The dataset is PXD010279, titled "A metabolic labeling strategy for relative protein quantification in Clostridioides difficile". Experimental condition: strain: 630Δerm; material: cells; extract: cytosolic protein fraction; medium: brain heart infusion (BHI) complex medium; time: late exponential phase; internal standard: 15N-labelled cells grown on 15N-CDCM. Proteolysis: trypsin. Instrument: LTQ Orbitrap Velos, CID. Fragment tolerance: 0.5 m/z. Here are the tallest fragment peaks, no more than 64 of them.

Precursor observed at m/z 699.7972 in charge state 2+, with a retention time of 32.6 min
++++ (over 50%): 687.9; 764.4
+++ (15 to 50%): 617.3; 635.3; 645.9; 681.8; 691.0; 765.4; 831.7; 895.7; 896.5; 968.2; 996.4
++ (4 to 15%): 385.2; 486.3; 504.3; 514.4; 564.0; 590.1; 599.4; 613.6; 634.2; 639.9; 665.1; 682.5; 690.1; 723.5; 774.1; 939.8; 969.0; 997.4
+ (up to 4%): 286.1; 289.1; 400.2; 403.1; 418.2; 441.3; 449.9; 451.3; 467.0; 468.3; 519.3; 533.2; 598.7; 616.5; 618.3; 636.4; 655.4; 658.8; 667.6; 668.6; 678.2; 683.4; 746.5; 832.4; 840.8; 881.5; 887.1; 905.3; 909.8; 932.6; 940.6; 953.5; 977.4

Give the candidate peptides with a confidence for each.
{"SDTVTMPTDEM[Oxidation]R": "near certain"}

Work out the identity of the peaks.
- y6+, 764.4
- y7+, 895.7
- y8+, 996.4
- b6-H2O+, 617.3
- b6+, 635.3
- y7+ isotope, 896.5
- y6+ isotope, 765.4
- prec-H2O++, 691.0
- y8+ isotope, 997.4
- b5+, 504.3
- b4-H2O+, 385.2
- b5-H2O+, 486.3
- b6+ isotope, 636.4
- b6-H2O+ isotope, 618.3
- b3-H2O+, 286.1
- b4+, 403.1
- y3+, 451.3
- y6-H2O+, 746.5

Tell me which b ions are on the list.
b4, b5 and b6.

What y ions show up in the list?
y3, y6, y7 and y8.

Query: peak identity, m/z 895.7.
What appears at m/z 895.7 is y7+, namely the last 7 residues (MPTDEMR), charge 1+.